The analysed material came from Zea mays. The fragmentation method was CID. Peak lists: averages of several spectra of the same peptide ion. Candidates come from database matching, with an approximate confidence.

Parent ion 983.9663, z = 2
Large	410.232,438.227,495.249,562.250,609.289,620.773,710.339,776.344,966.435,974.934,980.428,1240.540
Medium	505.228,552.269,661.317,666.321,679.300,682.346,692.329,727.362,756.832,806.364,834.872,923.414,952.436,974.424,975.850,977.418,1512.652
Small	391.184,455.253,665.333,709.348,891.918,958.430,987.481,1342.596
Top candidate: QGLGVGGGTPYGFDVGNSER (near certain)
Modified residues: none | Explained intensity: 74% | Bond coverage: 11 of 19 | Order not fixed by the main ion series: Q1-L3, G6-T9, P10-Y11, S18-R20
Assigned peaks: 391.184 [y3] | 505.228 [y4] | 562.250 [y5] | 661.317 [y6] | 776.344 [y7] | 923.414 [y8] | 980.428 [y9] | 1240.540 [y11] | 620.773 [y11^2] | 1512.652 [y15] | 756.832 [y15^2] | 806.364 [y16^2] | 834.872 [y17^2] | 455.253 [b5] | 727.362 [b9] | 987.481 [b11] | 438.227 [b5-NH3] | 495.249 [b6-NH3] | 552.269 [b7-NH3] | 609.289 [b8-NH3] | 709.348 [b9-H2O] | 710.339 [b9-NH3] | 974.934 [prec-H2O^2] | 679.300 [internal-PYGFDV]